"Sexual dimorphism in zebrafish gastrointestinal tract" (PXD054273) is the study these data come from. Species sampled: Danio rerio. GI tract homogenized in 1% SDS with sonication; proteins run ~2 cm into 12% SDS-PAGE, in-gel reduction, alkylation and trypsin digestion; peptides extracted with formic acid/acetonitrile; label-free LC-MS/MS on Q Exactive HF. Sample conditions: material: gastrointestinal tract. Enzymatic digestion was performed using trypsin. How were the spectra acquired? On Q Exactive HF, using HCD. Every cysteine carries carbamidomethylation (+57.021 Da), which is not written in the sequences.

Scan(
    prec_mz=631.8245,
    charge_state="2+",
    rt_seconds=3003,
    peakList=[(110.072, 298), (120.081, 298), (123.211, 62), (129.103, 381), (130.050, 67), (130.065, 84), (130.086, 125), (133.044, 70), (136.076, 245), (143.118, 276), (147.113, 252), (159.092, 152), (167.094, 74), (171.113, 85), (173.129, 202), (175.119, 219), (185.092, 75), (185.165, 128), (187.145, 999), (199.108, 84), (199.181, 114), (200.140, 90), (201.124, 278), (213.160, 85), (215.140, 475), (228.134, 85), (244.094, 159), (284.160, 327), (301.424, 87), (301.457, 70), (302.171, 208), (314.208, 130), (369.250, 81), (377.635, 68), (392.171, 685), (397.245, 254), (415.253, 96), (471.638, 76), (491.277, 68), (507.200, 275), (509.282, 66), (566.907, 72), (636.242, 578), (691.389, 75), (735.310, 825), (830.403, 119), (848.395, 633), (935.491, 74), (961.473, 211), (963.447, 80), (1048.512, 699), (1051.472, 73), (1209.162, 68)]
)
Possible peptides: {"TLSLLVEN(deam)CGR": 0.99}
Modifications: deamidation on N8; Molecular formula: C52H91N15O19S; Mass error: +0.6 ppm; Cleavages seen: 8 of 10; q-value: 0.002; Observed mass: 1261.634 Da; Order not fixed by the main ion series: T1-L2, C9-G10
Ion assignments: y1 at 175.119; y3 at 392.171; y4 at 507.200; y5 at 636.242; y6 at 735.310; y7 at 848.395; y8 at 961.473; y9 at 1048.512; b2 at 215.140; b3 at 302.171; b4 at 415.253; b3-H2O at 284.160; b4-H2O at 397.245; a2 at 187.145; int(LS-CO) at 173.129; int(LV-CO) at 185.165; int(LS) at 201.124; int(LV) at 213.160; int(LSL) at 314.208; imm(C(cam)) at 133.044